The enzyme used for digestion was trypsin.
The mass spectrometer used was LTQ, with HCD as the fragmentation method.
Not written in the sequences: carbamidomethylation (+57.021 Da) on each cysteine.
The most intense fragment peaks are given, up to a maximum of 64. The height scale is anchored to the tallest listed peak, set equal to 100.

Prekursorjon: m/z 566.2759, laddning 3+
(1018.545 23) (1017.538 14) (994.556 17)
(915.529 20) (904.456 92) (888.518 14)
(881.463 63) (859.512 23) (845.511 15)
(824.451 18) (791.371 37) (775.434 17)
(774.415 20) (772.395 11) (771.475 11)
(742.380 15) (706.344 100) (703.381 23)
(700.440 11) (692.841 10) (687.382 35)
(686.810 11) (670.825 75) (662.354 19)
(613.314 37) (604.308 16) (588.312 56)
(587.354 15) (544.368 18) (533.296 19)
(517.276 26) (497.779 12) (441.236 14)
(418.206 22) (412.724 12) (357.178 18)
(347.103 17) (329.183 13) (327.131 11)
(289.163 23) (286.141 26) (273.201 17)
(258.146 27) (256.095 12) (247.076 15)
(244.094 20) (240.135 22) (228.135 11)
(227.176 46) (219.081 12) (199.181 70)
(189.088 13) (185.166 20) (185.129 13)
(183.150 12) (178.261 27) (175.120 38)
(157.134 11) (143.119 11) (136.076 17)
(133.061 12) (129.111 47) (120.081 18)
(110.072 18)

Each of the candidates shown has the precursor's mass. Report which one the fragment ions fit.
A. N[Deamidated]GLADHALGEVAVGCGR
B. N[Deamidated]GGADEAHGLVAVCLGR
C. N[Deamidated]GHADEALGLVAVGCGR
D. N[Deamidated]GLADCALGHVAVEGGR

N[Deamidated]GLADCALGHVAVEGGR, listed as D.

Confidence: 0.95
What each peak is:
110.072	imm(H)
157.134	int LA-CO
175.120	y1
185.129	int LA
244.094	int EGG
258.146	a3
286.141	b3
289.163	y3
329.183	a4
347.103	int ADC
357.178	b4
412.724	y8++
418.206	y4
441.236	y9++
497.779	y10++
517.276	y5
533.296	y11++
588.312	y6
604.308	y12-H2O++
613.314	y12++
670.825	y13++
687.382	y7
706.344	y14++
881.463	y9
994.556	y10